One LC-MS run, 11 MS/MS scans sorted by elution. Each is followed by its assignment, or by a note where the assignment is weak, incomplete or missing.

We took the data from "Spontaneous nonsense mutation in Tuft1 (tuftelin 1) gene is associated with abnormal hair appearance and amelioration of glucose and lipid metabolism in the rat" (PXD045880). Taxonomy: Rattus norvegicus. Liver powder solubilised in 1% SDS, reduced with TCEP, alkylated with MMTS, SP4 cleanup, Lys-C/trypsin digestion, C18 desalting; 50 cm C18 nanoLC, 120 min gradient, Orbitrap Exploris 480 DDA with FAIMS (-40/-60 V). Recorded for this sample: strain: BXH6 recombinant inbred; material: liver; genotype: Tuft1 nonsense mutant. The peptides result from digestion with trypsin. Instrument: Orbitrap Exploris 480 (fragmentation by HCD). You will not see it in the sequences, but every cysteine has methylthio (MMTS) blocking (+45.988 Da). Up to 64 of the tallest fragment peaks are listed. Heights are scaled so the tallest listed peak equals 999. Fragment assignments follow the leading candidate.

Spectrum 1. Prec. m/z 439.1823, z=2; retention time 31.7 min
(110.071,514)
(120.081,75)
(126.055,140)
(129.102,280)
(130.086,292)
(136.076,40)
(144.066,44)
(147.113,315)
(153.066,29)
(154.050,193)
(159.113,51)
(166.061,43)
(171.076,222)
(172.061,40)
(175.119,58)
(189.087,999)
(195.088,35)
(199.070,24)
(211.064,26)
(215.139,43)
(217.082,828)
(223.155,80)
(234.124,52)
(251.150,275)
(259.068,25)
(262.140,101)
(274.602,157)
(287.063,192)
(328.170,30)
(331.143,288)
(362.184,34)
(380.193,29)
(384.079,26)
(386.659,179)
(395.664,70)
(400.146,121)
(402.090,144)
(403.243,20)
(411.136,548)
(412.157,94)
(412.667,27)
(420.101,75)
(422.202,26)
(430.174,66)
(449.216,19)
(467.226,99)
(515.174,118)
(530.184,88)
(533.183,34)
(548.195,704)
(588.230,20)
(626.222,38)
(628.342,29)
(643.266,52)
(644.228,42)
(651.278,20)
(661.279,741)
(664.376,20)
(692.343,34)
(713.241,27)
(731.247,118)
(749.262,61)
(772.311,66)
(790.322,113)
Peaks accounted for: nothing assigned
Plausible peptides: no confident match
Precursor neutral mass: 876.350 Da

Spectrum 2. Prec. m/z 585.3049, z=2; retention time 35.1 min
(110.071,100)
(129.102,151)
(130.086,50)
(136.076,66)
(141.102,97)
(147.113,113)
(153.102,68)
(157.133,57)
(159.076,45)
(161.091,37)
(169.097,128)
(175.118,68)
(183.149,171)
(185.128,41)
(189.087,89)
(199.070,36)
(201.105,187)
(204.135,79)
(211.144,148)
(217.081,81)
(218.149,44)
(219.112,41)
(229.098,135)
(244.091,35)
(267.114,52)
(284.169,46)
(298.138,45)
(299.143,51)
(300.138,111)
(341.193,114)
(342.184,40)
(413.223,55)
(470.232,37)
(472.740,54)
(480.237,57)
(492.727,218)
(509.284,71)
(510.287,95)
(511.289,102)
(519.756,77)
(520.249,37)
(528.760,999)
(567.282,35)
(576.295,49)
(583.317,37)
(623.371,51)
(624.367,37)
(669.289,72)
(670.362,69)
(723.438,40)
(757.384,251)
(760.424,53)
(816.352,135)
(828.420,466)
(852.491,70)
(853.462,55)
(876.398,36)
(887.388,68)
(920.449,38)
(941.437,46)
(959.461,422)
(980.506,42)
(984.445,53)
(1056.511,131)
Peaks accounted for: 147.113 -> y1; 204.135 -> y2; 341.193 -> y3; 470.232 -> y4; 583.317 -> y5; 757.384 -> y7; 828.420 -> y8; 959.461 -> y9; 480.237 -> y9²⁺; 1056.511 -> y10; 528.760 -> y10²⁺; 211.144 -> b2; 342.184 -> b3; 413.223 -> b4; 129.102 -> y1-H2O; 130.086 -> y1-NH3; 519.756 -> y10-H2O²⁺; 520.249 -> y10-NH3²⁺; 183.149 -> a2; 576.295 -> prec-H2O²⁺; 159.076 -> AS internal; 201.105 -> PM-CO internal; 229.098 -> PM internal; 300.138 -> PMA internal; 110.071 -> Imm-H
Plausible peptides:
- LPMASSLEHGK	very strong
Modified residues: none | Molecular formula: C50H84N14O16S | Matched intensity: 62% | Source protein: Spectrin beta chain, non-erythrocytic 2 (Sptbn2, Q9QWN8) | Precursor neutral mass: 1168.595 Da | Order taken from the database: none

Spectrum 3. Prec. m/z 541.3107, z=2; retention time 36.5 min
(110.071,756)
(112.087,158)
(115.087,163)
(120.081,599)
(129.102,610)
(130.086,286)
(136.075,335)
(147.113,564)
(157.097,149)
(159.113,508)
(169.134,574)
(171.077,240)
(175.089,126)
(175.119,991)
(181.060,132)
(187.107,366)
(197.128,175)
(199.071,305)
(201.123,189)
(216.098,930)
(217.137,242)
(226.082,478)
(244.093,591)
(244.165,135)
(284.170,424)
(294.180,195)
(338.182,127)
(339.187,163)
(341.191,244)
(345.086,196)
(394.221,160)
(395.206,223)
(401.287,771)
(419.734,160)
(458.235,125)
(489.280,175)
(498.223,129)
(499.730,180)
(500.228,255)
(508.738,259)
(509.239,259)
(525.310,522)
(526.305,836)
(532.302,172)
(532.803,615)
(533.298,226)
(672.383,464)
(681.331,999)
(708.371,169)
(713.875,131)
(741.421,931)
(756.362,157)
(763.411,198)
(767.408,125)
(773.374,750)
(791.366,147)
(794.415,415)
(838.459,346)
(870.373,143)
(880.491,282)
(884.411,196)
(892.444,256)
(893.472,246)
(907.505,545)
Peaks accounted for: nothing assigned
Plausible peptides: unknown
Precursor neutral mass: 1080.607 Da

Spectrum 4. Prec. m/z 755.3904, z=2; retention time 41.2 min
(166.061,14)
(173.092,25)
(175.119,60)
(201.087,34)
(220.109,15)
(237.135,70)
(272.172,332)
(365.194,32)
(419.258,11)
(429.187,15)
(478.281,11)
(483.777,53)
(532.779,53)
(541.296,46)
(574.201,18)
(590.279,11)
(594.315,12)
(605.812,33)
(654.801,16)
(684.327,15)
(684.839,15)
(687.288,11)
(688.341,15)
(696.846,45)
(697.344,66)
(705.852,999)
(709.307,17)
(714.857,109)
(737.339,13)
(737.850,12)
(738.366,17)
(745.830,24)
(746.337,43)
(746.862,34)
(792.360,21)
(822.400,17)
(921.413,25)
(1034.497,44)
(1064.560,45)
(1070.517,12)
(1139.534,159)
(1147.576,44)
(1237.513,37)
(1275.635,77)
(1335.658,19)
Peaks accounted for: 175.119 -> y1; 541.296 -> y9²⁺; 429.187 -> b4; 1335.658 -> b12; 1064.560 -> y9-NH3; 532.779 -> y9-NH3²⁺; 746.862 -> prec-NH3²⁺
Plausible peptides:
- WGGQPPSRPFPQR	weak
Precursor neutral mass: 1508.766 Da

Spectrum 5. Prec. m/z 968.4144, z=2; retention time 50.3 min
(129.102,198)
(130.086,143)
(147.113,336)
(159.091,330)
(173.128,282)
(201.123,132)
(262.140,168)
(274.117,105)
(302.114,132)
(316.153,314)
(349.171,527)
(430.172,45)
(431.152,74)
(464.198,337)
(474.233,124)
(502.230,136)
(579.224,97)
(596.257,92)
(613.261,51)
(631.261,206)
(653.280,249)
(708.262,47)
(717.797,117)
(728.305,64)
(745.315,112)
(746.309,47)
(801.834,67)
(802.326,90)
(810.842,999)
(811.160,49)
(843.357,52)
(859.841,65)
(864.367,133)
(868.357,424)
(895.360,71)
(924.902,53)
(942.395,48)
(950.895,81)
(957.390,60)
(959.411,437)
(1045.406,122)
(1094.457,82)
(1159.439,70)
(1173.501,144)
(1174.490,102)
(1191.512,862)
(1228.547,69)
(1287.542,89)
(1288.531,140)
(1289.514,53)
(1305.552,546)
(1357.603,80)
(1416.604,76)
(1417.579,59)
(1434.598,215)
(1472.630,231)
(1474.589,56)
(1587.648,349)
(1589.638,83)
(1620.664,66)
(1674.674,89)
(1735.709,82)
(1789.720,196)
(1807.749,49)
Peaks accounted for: 147.113 -> y1; 262.140 -> y2; 349.171 -> y3; 464.198 -> y4; 579.224 -> y5; 708.262 -> y6; 864.367 -> y7; 1094.457 -> y9; 1191.512 -> y10; 596.257 -> y10²⁺; 1305.552 -> y11; 653.280 -> y11²⁺; 1434.598 -> y12; 717.797 -> y12²⁺; 1620.664 -> y13; 810.842 -> y13²⁺; 1735.709 -> y14; 868.357 -> y14²⁺; 924.902 -> y15²⁺; 201.123 -> b2; 316.153 -> b3; 502.230 -> b4; 745.315 -> b6; 1228.547 -> b10; 1357.603 -> b11; 1472.630 -> b12; 1587.648 -> b13; 1674.674 -> b14; 1789.720 -> b15; 895.360 -> b15²⁺; 129.102 -> y1-H2O; 130.086 -> y1-NH3; 1173.501 -> y10-H2O; 1174.490 -> y10-NH3; 1287.542 -> y11-H2O; 1288.531 -> y11-NH3; 1417.579 -> y12-NH3; 801.834 -> y13-H2O²⁺; 802.326 -> y13-NH3²⁺; 859.841 -> y14-NH3²⁺; 613.261 -> b5-H2O; 728.305 -> b12-NH3²⁺; 173.128 -> a2; 474.233 -> a4; 959.411 -> prec-H2O²⁺; 274.117 -> DW-CO internal; 302.114 -> DW internal; 430.172 -> WEN internal; 431.152 -> DWE internal; 159.091 -> Imm-W
Plausible peptides:
- SLDWENPTEREDDSDK	very strong
Modified residues: none | Molecular formula: C79H118N22O35 | Matched intensity: 90% | Source protein: Glycogen debranching enzyme (Agl, A6HVA9) | Precursor neutral mass: 1934.814 Da | Order taken from the database: T8-E9

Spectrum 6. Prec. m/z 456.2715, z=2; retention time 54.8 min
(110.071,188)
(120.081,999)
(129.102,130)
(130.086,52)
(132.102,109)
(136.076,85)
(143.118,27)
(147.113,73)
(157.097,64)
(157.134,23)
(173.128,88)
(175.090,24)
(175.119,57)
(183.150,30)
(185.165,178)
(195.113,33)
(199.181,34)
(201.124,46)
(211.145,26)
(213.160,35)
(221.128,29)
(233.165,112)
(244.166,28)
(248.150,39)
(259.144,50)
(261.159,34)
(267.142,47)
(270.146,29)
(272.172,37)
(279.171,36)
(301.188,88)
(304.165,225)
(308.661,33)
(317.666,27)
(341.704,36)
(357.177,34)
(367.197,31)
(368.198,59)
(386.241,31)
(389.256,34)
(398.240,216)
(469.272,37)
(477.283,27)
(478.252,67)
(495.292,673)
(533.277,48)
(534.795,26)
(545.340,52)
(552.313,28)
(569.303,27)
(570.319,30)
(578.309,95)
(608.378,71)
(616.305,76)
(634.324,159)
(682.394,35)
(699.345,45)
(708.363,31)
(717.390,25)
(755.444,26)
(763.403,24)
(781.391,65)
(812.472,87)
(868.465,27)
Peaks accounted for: 147.113 -> y1; 301.188 -> y3; 398.240 -> y4; 495.292 -> y5; 248.150 -> y5²⁺; 608.378 -> y6; 755.444 -> y7; 812.472 -> y8; 157.097 -> b2; 304.165 -> b3; 130.086 -> y1-NH3; 129.102 -> a2; 183.150 -> LP-CO internal; 195.113 -> PP internal; 211.145 -> LP internal; 233.165 -> FL-CO internal; 261.159 -> FL internal; 120.081 -> Imm-F
Plausible peptides:
- VGFLPPPGK	very strong
Modified residues: none | Molecular formula: C45H70N10O10 | Matched intensity: 56% | Precursor neutral mass: 910.528 Da | Order taken from the database: P7-G8

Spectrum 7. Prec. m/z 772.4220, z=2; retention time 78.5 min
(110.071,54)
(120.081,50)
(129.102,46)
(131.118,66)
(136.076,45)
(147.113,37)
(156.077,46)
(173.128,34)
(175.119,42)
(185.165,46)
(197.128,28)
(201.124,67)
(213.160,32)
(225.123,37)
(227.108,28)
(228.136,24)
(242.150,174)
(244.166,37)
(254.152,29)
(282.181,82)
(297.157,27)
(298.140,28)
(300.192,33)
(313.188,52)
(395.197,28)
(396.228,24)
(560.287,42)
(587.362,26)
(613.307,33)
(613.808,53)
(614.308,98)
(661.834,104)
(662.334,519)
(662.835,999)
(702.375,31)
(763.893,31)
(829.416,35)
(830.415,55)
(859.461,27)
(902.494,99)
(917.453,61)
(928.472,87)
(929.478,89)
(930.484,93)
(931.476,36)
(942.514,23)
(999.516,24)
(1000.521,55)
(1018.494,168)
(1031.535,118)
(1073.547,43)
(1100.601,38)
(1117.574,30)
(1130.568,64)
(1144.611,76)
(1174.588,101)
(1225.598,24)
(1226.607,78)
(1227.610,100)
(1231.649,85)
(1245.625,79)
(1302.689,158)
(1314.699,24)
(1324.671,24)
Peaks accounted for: 147.113 -> y1; 902.494 -> y9; 1031.535 -> y10; 1144.611 -> y11; 1231.649 -> y12; 1302.689 -> y13; 242.150 -> b2; 313.188 -> b3; 129.102 -> y1-H2O; 201.124 -> y2-NH3; 225.123 -> b2-NH3
Plausible peptides:
- LQASLESEVNALAAK	very strong
Modified residues: none | Molecular formula: C66H114N18O24 | Matched intensity: 19% | Source protein: Ankycorbin (Rai14, Q5U312) | Precursor neutral mass: 1542.829 Da | Order taken from the database: L1-Q2, S7-A14

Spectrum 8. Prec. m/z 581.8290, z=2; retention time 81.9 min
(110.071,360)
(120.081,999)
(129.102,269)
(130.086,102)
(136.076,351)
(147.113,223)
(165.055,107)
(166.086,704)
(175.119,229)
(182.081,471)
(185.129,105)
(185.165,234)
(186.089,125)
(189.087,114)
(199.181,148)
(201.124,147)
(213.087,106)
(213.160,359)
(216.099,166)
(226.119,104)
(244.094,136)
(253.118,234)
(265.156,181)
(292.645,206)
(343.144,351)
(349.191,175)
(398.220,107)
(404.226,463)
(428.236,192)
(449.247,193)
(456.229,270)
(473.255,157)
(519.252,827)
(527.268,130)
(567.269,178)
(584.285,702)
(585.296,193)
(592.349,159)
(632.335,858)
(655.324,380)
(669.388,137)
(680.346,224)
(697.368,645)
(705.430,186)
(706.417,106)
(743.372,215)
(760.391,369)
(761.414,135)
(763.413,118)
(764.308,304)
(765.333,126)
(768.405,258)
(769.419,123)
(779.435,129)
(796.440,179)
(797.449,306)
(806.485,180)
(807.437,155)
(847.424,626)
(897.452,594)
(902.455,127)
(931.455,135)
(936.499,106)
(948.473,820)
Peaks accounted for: 147.113 -> y1; 592.349 -> y5; 705.430 -> y6; 806.485 -> y7; 244.094 -> b2; 129.102 -> y1-H2O; 130.086 -> y1-NH3; 216.099 -> a2; 120.081 -> Imm-F
Plausible peptides:
- ENLTLFANIK	strong
Modified residues: none | Molecular formula: C53H87N13O16 | Matched intensity: 14% | Source protein: ATP binding cassette subfamily A member 6 (Abca6, M0R890) | Precursor neutral mass: 1161.643 Da | Order taken from the database: E1-N2, F6-I9

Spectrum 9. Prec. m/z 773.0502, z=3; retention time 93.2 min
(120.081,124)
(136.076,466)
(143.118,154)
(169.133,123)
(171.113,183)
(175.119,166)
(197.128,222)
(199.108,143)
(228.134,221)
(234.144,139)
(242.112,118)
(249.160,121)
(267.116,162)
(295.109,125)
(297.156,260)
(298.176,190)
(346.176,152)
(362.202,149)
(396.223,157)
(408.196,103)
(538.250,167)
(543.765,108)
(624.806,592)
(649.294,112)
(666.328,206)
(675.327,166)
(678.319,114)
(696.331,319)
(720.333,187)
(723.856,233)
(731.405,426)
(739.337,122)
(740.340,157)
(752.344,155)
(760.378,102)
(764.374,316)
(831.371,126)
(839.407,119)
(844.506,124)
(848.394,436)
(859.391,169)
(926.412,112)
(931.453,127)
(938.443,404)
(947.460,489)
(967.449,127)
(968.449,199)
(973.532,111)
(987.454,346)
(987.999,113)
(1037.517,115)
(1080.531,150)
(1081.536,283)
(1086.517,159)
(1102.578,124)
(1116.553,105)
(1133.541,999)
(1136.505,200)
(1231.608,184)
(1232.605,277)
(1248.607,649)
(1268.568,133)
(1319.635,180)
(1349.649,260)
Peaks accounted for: 234.144 -> y2; 362.202 -> y3; 731.405 -> y7; 973.532 -> y9; 1102.578 -> y10; 1231.608 -> y11; 696.331 -> b7; 859.391 -> b8; 987.454 -> b9; 1086.517 -> b10; 543.765 -> b10²⁺; 1081.536 -> y20-H2O²⁺; 678.319 -> b7-H2O; 136.076 -> Imm-Y; 1232.605 -> y11 M+1
Plausible peptides:
- HIDTASAYQVEEEIGQAIQSK	very strong
Modified residues: none | Molecular formula: C99H157N27O37 | Matched intensity: 24% | Precursor neutral mass: 2316.129 Da | Order taken from the database: H1-A7, E13-I14, G15-I18, S20-K21
Apparently also in the isolation window: VPTPNVSVVDLTCR, 2+, precursor 773.39. Ions: 175.119 -> y1; 197.128 -> b2; 298.176 -> b3; 538.250 -> y4; 752.344 -> y6; 938.443 -> y8; 1037.517 -> y9; 1248.607 -> y11; 1349.649 -> y12

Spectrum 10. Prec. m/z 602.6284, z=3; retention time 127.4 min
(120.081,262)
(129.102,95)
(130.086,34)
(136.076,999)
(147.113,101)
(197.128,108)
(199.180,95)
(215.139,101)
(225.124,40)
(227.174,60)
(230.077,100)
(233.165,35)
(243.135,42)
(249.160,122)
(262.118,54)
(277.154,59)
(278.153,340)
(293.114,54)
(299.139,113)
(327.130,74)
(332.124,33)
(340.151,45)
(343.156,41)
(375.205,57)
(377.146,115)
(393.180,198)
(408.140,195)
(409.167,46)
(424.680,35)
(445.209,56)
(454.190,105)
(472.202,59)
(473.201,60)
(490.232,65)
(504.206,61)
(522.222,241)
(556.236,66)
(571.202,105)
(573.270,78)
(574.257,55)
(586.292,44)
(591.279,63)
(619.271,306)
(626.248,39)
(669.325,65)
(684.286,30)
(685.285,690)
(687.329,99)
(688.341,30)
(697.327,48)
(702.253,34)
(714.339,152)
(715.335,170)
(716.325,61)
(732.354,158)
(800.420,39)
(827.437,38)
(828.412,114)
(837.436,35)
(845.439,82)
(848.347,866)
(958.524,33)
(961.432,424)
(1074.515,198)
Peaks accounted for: 147.113 -> y1; 278.153 -> y2; 393.180 -> y3; 522.222 -> y4; 685.285 -> y5; 848.347 -> y6; 424.680 -> y6²⁺; 961.432 -> y7; 1074.515 -> y8; 243.135 -> b2; 472.202 -> b4; 619.271 -> b5; 732.354 -> b6; 845.439 -> b7; 958.524 -> b8; 129.102 -> y1-H2O; 130.086 -> y1-NH3; 504.206 -> y4-H2O; 225.124 -> b2-H2O; 340.151 -> b3-H2O; 454.190 -> b4-H2O; 714.339 -> b6-H2O; 715.335 -> b6-NH3; 828.412 -> b7-NH3; 215.139 -> a2; 591.279 -> a5; 199.180 -> LL-CO internal; 227.174 -> LL internal; 230.077 -> DN internal; 249.160 -> LY-CO internal; 262.118 -> NF internal; 277.154 -> LY internal; 293.114 -> YE internal; 377.146 -> DNF internal; 408.140 -> YED internal; 490.232 -> LDNF internal; 571.202 -> YYED internal; 120.081 -> Imm-F; 136.076 -> Imm-Y
Plausible peptides:
- ELDNFLLLYYEDMK	very strong
Modified residues: none | Molecular formula: C84H124N16O26S | Matched intensity: 84% | Source protein: Sulfotransferase 2A6 (Sult2a6, P22789) | Precursor neutral mass: 1804.863 Da | Order taken from the database: E1-L2, D3-N4

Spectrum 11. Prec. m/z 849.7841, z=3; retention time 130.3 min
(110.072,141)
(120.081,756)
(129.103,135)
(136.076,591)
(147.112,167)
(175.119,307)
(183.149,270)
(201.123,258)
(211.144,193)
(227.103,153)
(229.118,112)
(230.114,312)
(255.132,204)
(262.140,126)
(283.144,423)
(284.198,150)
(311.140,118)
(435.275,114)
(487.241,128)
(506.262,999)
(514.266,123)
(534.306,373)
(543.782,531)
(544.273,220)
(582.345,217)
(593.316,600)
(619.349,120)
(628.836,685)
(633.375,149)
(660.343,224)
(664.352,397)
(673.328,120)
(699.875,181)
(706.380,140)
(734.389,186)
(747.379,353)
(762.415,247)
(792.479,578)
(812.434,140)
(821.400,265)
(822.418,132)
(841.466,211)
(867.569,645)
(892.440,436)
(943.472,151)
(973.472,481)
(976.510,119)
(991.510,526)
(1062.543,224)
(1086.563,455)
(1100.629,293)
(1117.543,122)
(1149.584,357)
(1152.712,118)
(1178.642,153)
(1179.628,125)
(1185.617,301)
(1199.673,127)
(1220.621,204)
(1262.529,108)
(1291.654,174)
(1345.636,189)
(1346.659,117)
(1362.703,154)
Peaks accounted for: 147.112 -> y1; 262.140 -> y2; 506.262 -> y4; 619.349 -> y5; 706.380 -> y6; 821.400 -> y7; 892.440 -> y8; 991.510 -> y9; 1062.543 -> y10; 1149.584 -> y11; 1220.621 -> y12; 1291.654 -> y13; 1362.703 -> y14; 660.343 -> b5; 747.379 -> b6; 973.472 -> b8; 487.241 -> b8²⁺; 1086.563 -> b9; 543.782 -> b9²⁺; 1185.617 -> b10; 593.316 -> b10²⁺; 628.836 -> b11²⁺; 664.352 -> b12²⁺; 699.875 -> b13²⁺; 129.103 -> y1-H2O; 673.328 -> y14-NH3²⁺; 734.389 -> b14-H2O²⁺; 183.149 -> LP-CO internal; 201.123 -> LS internal; 211.144 -> LP internal; 227.103 -> PE internal; 230.114 -> AAS internal; 284.198 -> LVA internal; 120.081 -> Imm-F
Plausible peptides:
- RNEFLSPELVAAASAVADSLPFDK	strong
Modified residues: none | Molecular formula: C114H179N29O37 | Matched intensity: 62% | Source protein: Small ribosomal subunit protein mS31 (Mrps31, B0BN56) | Precursor neutral mass: 2546.330 Da | Order taken from the database: R1-L5, P7-E8, P21-F22